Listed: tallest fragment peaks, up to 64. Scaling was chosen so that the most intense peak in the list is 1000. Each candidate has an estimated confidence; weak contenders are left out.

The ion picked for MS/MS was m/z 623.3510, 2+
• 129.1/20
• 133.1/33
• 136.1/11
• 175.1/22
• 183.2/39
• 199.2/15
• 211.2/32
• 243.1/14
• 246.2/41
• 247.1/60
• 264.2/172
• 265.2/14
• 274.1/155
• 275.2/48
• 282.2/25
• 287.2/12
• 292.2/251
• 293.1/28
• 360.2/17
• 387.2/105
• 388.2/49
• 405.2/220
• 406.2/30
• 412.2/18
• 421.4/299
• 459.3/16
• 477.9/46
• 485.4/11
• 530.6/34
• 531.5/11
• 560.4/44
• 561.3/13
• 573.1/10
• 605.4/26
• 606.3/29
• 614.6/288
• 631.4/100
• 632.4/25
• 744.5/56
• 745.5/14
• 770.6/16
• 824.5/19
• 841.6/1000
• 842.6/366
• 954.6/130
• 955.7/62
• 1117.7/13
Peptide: QYIPLATNAVR
Probability correct: 99%
Formula: C56H92N16O16; Monoisotopic mass: 1244.6877 Da; Precursor error: -0.2 ppm; Share of listed intensity explained: 84%; Organism: Ruminiclostridium cellulolyticum; Stretches of unproven order: Q1-Y2, N8-V10
Peak labels: immonium Y at 136.1, y1 at 175.1, a2 at 264.2, b2-H2O or y2 at 274.1, b2 at 292.2, b3-H2O at 387.2, b3 at 405.2, b3 iso1 at 406.2, y8²⁺ at 421.4, y4 at 459.3, y9²⁺ at 477.9, y5 at 560.4, y5 iso1 at 561.3, precursor-H2O²⁺ at 614.6, y6 at 631.4, y6 iso1 at 632.4, y7 at 744.5, y7 iso1 at 745.5, y8 at 841.6, y8 iso1 at 842.6, y9 at 954.6, y9 iso1 at 955.7

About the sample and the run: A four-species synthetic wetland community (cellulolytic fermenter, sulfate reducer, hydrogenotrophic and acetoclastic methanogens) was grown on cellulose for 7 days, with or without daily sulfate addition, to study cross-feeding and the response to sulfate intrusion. The proteins were cleaved with trypsin. The mass spectrometer used was LTQ Orbitrap Elite, with HCD as the fragmentation method. Low-resolution MS/MS; allow 0.5 m/z on fragment masses.